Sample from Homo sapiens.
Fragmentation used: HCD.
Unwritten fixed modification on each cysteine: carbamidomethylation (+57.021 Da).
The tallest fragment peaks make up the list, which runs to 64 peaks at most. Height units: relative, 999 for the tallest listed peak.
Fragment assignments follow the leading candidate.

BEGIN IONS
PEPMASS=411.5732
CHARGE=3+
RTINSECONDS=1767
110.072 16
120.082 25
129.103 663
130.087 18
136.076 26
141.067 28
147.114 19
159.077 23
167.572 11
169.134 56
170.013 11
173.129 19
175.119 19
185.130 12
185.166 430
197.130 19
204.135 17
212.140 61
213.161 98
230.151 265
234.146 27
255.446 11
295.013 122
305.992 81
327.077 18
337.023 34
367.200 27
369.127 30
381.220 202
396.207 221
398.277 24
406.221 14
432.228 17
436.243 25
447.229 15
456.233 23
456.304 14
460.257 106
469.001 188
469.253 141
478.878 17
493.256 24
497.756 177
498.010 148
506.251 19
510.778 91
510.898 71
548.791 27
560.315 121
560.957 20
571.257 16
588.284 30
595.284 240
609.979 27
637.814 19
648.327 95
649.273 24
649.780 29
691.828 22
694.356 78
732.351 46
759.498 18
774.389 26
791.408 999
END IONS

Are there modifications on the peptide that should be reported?
The answer is no.

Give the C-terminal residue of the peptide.
Lysine, K.

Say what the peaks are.
147.114: y1
204.135: y2
367.200: y3
595.284: y6
694.356: y7
791.408: y8
396.207: y8²⁺
460.257: y9²⁺
510.778: y10²⁺
560.315: y11²⁺
213.161: b2
129.103: y1-H2O
130.087: y1-NH3
774.389: y8-NH3
185.166: a2
169.134: PV-CO internal
197.130: PV internal
212.140: TK-H2O internal
230.151: TK internal
588.284: PVGGNY internal
136.076: immonium Y

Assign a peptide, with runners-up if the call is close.
LVTKPVGGNYGK
Confidence: firm, 99%

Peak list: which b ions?
b2.

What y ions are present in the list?
y1, y2, y3, y6, y7, y8, y9, y10 and y11.

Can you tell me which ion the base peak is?
m/z 791.408 is assigned as y8, that is, the last 8 residues (PVGGNYGK), charge 1+.